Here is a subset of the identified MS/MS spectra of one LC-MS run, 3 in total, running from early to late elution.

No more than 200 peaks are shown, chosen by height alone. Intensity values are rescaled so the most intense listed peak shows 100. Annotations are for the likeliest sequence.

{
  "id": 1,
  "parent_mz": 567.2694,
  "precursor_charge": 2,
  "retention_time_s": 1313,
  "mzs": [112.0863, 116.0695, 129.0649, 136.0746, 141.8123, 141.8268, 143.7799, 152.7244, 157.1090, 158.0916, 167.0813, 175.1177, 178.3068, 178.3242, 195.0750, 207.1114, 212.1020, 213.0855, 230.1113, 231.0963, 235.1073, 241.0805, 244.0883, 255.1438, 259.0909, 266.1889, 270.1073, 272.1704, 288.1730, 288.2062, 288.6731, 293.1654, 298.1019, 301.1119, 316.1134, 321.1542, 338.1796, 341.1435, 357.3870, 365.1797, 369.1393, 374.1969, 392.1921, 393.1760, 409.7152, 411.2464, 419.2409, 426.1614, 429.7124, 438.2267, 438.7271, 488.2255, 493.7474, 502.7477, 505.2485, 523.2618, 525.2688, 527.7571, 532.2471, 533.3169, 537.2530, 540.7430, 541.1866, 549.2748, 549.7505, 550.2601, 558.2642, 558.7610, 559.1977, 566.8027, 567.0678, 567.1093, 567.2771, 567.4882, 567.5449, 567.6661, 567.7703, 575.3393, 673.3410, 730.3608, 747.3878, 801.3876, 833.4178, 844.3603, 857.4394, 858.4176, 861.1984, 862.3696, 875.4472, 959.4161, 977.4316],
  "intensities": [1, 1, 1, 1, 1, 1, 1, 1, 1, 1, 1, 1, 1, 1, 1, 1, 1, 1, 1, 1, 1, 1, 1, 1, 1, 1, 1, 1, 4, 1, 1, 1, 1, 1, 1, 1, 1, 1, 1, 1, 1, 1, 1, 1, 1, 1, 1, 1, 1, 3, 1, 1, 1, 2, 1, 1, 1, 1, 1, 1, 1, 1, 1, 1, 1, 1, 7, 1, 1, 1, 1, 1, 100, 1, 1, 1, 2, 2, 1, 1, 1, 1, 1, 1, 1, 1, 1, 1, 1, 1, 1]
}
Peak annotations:
Imm-R-NH3: 112.0863
int(GA): 129.0649
y1-H2O: 157.1090
y1-NH3: 158.0916
y1: 175.1177
a2: 231.0963
b2-H2O: 241.0805
y2-NH3: 255.1438
b2: 259.0909
y2: 272.1704
b3-H2O: 298.1019
int(GAGD): 301.1119
b3: 316.1134
b4-H2O: 369.1393
y6 2+: 374.1969
y7 2+: 409.7152
y3-NH3: 411.2464
b5-H2O: 426.1614
y8-NH3 2+: 429.7124
y8 2+: 438.2267
y8 2+ isotope: 438.7271
y9-H2O 2+: 493.7474
y9 2+: 502.7477
b6-H2O: 541.1866
parent-H2O 2+: 558.2642
parent-H2O 2+ isotope: 558.7610
b6: 559.1977
y4: 575.3393
y5-NH3: 673.3410
y6-NH3: 730.3608
y6: 747.3878
b8-H2O: 844.3603
y8-H2O: 857.4394
y8-NH3: 858.4176
b8: 862.3696
y8: 875.4472
b9: 959.4161
Candidate sequences:
* EEGAGDFRPR - 99%

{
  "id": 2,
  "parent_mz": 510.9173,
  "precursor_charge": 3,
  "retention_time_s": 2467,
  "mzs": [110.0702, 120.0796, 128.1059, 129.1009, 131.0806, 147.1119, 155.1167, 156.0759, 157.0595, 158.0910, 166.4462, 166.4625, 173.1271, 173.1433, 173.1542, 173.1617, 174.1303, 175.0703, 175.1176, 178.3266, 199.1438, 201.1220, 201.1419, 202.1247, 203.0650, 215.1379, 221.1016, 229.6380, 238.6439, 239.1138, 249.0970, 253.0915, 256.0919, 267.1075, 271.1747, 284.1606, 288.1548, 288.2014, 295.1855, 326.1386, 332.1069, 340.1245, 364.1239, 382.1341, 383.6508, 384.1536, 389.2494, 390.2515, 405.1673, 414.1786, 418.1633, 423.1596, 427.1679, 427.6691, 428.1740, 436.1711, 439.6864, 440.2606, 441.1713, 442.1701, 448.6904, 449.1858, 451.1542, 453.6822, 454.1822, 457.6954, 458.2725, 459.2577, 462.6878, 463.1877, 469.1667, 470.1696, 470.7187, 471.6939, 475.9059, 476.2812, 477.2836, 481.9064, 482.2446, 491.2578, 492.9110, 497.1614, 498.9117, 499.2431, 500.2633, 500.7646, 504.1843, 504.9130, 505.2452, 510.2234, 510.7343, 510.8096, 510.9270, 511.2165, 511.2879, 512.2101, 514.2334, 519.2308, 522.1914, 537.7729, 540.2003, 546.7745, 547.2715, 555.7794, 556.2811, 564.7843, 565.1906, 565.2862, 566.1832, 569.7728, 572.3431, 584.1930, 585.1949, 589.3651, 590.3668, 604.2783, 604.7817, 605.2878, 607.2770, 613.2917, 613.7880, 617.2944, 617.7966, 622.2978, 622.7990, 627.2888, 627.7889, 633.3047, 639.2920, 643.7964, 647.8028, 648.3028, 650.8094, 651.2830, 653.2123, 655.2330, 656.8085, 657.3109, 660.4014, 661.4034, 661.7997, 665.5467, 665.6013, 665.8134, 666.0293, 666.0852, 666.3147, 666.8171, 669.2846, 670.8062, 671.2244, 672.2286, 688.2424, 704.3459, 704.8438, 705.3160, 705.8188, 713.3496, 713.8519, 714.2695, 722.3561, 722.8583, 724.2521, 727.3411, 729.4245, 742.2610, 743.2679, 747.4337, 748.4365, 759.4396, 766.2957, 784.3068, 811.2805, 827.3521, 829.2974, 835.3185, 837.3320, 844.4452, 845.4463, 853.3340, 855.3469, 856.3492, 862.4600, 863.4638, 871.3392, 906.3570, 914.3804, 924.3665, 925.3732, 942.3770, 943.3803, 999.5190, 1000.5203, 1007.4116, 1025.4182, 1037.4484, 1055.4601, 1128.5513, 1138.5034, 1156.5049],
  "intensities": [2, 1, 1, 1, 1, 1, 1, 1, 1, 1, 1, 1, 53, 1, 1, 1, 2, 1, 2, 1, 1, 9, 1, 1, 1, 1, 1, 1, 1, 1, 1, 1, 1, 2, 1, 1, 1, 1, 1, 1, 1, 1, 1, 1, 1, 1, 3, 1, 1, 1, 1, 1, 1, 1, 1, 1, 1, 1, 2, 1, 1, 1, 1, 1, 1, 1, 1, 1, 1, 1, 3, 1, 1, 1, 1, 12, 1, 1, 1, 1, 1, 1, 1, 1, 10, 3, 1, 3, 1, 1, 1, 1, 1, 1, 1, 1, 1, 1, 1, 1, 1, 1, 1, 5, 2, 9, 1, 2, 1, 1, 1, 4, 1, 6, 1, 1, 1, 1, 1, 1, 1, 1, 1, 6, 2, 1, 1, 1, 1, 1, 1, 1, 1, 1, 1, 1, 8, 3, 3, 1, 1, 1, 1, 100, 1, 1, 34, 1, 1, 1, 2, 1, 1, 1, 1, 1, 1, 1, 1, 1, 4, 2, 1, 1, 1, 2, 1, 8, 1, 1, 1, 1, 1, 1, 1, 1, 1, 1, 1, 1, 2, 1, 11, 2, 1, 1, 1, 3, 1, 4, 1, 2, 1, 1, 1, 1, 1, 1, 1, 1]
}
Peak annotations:
Imm-H: 110.0702
y1-NH3: 158.0910
a2: 173.1271
int(SD-CO): 175.0703
y1: 175.1176
b2: 201.1220
b2 isotope: 202.1247
int(SD): 203.0650
int(TL): 215.1379
y4-H2O 2+: 229.6380
y4 2+: 238.6439
int(EH-CO): 239.1138
int(EH-H2O): 249.0970
int(HD): 253.0915
int(EH): 267.1075
y2-NH3: 271.1747
b3: 288.1548
y2: 288.2014
y5 2+: 295.1855
b6-H2O 2+: 326.1386
int(SDE): 332.1069
int(HDS): 340.1245
int(DEH-H2O): 364.1239
int(DEH): 382.1341
b7-H2O 2+: 383.6508
b7-H2O 2+ isotope: 384.1536
y3: 389.2494
y3 isotope: 390.2515
b8-H2O 2+: 427.1679
b8-H2O 2+ isotope: 427.6691
b8-H2O 2+ 2nd isotope: 428.1740
b8 2+: 436.1711
y4-H2O: 458.2725
y4-NH3: 459.2577
b9-H2O 2+: 462.6878
b9-H2O 2+ isotope: 463.1877
int(SDEH): 469.1667
int(SDEH) isotope: 470.1696
b9 2+: 471.6939
y4: 476.2812
y4 isotope: 477.2836
y13 3+: 481.9064
y13 3+ isotope: 482.2446
y9-H2O 2+: 491.2578
int(DEHD): 497.1614
y9 2+: 500.2633
y9 2+ isotope: 500.7646
parent-H2O 3+: 504.9130
parent-H2O 3+ isotope: 505.2452
b10-H2O 2+: 519.2308
y10-H2O 2+: 555.7794
y10-H2O 2+ isotope: 556.2811
y10 2+: 564.7843
y10 2+ isotope: 565.2862
y5-NH3: 572.3431
y5: 589.3651
y5 isotope: 590.3668
y11-H2O 2+: 613.2917
y11-H2O 2+ isotope: 613.7880
y11 2+: 622.2978
y11 2+ isotope: 622.7990
y12-H2O 2+: 656.8085
y12-H2O 2+ isotope: 657.3109
y6: 660.4014
y6 isotope: 661.4034
y12 2+: 665.8134
y12 2+ isotope: 666.3147
y12 2+ 2nd isotope: 666.8171
b6: 669.2846
y13-H2O 2+: 713.3496
y13-H2O 2+ isotope: 713.8519
y13 2+: 722.3561
y13 2+ isotope: 722.8583
y7-H2O: 729.4245
y7: 747.4337
y7 isotope: 748.4365
b7-H2O: 766.2957
b7: 784.3068
y8-H2O: 844.4452
y8-H2O isotope: 845.4463
b8-H2O: 853.3340
y8: 862.4600
y8 isotope: 863.4638
b8: 871.3392
a9: 914.3804
b9-H2O: 924.3665
b9-H2O isotope: 925.3732
b9: 942.3770
b9 isotope: 943.3803
y9: 999.5190
y9 isotope: 1000.5203
b10-H2O: 1037.4484
b10: 1055.4601
y10: 1128.5513
Candidate sequences:
* SLSDEHDSALSTLR - 99%

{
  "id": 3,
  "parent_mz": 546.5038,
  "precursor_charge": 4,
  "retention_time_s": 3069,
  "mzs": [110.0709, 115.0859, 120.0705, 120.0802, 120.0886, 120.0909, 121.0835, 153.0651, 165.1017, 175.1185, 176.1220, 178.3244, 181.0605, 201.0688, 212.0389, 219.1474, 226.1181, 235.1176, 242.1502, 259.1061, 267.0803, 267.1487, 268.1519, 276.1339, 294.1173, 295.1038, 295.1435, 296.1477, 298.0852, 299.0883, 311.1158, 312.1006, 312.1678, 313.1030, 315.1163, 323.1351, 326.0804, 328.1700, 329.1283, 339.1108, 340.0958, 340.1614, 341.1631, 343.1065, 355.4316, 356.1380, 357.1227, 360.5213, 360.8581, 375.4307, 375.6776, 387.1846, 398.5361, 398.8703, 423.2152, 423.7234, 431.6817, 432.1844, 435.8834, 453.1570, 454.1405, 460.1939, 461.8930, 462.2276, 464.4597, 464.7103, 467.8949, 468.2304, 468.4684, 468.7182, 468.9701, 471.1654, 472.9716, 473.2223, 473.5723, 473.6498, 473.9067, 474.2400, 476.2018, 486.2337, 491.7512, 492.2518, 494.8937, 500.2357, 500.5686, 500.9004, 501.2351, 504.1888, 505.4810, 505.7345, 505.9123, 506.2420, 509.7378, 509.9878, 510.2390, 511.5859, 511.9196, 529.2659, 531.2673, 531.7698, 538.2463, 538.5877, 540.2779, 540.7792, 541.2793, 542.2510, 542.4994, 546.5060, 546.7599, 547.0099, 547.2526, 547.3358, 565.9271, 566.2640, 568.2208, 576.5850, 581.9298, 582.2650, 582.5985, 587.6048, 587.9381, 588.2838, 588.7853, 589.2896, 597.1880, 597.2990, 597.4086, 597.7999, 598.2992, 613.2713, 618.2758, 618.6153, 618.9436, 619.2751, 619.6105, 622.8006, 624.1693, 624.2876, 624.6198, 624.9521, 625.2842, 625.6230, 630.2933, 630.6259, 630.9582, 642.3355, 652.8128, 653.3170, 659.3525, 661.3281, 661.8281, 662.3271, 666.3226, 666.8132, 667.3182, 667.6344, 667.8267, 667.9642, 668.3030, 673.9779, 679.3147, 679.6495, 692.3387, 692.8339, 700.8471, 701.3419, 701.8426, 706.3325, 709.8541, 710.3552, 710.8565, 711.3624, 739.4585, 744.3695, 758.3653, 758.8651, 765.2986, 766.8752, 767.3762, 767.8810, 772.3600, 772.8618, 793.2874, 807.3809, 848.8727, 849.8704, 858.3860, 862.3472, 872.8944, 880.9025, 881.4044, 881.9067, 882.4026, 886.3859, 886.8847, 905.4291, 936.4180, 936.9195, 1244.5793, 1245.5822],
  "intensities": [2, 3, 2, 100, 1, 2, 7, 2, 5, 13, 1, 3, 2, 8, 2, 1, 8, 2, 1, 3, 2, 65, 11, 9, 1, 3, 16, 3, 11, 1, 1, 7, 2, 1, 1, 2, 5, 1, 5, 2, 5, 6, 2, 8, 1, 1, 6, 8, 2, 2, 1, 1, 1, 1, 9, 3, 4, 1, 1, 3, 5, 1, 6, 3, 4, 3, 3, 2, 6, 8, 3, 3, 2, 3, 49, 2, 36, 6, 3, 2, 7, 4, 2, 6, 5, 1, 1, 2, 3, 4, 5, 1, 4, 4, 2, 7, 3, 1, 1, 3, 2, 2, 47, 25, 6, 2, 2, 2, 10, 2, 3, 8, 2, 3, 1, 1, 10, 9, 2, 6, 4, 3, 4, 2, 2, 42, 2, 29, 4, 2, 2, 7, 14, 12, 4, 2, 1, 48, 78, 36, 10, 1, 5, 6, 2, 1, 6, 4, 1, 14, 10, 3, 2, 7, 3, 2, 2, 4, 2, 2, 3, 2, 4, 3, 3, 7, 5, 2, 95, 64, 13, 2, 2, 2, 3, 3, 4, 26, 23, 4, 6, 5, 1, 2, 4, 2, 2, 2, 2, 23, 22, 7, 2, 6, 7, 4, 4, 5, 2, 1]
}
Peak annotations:
Imm-H: 110.0709
Imm-F: 120.0802
Imm-F isotope: 121.0835
y1: 175.1185
y1 isotope: 176.1220
int(PQ): 226.1181
int(PH): 235.1176
a2: 267.1487
a2 isotope: 268.1519
int(FQ): 276.1339
b2: 295.1435
b2 isotope: 296.1477
y7 3+: 328.1700
int(QC[Nethylmaleimide]-CO): 329.1283
int(NPQ): 340.1614
int(NPQ) isotope: 341.1631
int(C[Nethylmaleimide]N): 343.1065
int(QC[Nethylmaleimide]): 357.1227
y8 3+: 360.5213
y8 3+ isotope: 360.8581
y9 3+: 398.5361
y9 3+ isotope: 398.8703
int(HWV): 423.2152
int(QC[Nethylmaleimide]N): 471.1654
y14 4+: 472.9716
y14 4+ isotope: 473.2223
y11 3+: 473.5723
y11 3+ isotope: 473.9067
y11 3+ 2nd isotope: 474.2400
y7 2+: 491.7512
y7 2+ isotope: 492.2518
int(FQC[Nethylmaleimide]): 504.1888
y15 4+: 509.7378
y15 4+ isotope: 509.9878
y15 4+ 2nd isotope: 510.2390
y12 3+: 511.5859
y12 3+ isotope: 511.9196
y8-H2O 2+: 531.2673
y8 2+: 540.2779
y8 2+ isotope: 540.7792
y8 2+ 2nd isotope: 541.2793
parent-NH3 4+: 542.2510
parent-NH3 4+ isotope: 542.4994
parent 4+: 546.5060
int(QC[Nethylmaleimide]NP): 568.2208
y13 3+: 587.6048
y13 3+ isotope: 587.9381
y9-NH3 2+: 588.7853
y9-NH3 2+ isotope: 589.2896
y9 2+: 597.2990
y9 2+ isotope: 597.7999
y9 2+ 2nd isotope: 598.2992
y14 3+: 630.2933
y14 3+ isotope: 630.6259
y14 3+ 2nd isotope: 630.9582
y5-NH3: 642.3355
y10-NH3 2+: 652.8128
y10-NH3 2+ isotope: 653.3170
y5: 659.3525
y10 2+: 661.3281
y10 2+ isotope: 661.8281
y10 2+ 2nd isotope: 662.3271
y15 3+: 679.3147
y15 3+ isotope: 679.6495
y11-H2O 2+: 700.8471
y11-NH3 2+: 701.3419
y11-NH3 2+ isotope: 701.8426
y11 2+: 709.8541
y11 2+ isotope: 710.3552
y11 2+ 2nd isotope: 710.8565
y11 2+ 3rd isotope: 711.3624
y12-NH3 2+: 758.3653
y12-NH3 2+ isotope: 758.8651
b5: 765.2986
y12 2+: 766.8752
y12 2+ isotope: 767.3762
y12 2+ 2nd isotope: 767.8810
b6: 862.3472
y13 2+: 880.9025
y13 2+ isotope: 881.4044
y13 2+ 2nd isotope: 881.9067
y13 2+ 3rd isotope: 882.4026
y14-NH3 2+: 936.4180
y14-NH3 2+ isotope: 936.9195
Candidate sequences:
* FFQC[Nethylmaleimide]NPQNPHWVNRDR - 99%

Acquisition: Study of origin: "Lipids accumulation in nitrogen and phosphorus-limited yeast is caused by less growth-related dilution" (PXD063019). The study's record names Yarrowia lipolytica and Rhodotorula toruloides. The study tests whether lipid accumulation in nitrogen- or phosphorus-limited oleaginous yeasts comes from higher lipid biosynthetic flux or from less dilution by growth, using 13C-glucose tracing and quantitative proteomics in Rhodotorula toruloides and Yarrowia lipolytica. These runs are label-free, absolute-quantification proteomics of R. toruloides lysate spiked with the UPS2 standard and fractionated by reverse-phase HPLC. Experimental condition: strain: IFO0880; material: cells; method: label-free data-dependent acquisition, Orbitrap Fusion Lumos. Peptides were produced with trypsin as the protease. Note that fragmentation was by HCD.